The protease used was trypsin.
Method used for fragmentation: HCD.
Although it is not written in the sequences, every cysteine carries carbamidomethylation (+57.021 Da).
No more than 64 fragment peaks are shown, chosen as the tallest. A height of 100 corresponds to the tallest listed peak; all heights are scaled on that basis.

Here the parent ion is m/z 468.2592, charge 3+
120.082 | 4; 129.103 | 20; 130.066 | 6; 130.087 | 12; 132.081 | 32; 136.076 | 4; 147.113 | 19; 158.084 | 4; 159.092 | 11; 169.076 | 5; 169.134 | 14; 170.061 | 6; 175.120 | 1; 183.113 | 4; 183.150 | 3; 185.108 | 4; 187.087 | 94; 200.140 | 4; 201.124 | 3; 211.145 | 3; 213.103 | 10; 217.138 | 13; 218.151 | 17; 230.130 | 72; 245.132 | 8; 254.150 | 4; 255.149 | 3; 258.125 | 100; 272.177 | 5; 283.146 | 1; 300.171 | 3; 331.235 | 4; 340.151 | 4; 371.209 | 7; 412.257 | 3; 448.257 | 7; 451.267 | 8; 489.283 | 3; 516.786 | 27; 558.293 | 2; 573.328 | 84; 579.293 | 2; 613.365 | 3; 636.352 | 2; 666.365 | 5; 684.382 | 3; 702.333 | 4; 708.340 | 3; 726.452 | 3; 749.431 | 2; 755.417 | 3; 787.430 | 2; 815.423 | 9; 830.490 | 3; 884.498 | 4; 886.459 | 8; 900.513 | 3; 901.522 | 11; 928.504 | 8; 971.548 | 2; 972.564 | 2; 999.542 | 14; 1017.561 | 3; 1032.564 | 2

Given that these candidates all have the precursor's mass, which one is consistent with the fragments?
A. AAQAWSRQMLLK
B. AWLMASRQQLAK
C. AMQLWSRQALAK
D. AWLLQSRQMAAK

Chosen: B (AWLMASRQQLAK). b and y ions with a match: 2 for A, 12 for B, 4 for C and 8 for D.

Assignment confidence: very strong, 99%
Ions assigned:
mz,ion
258.125,b2
573.328,y10^2
230.130,a2
516.786,y9^2
129.103,y1-H2O
147.113,y1
218.151,y2
217.138,internal LM-CO
130.087,y1-NH3
159.092,immonium W
901.522,y8
451.267,y8^2
245.132,internal LM
371.209,b3
666.365,y11^2
272.177,internal WL-CO
200.140,y2-H2O
331.235,y3
884.498,y8-NH3
201.124,y2-NH3
300.171,internal WL
830.490,y7
1032.564,y9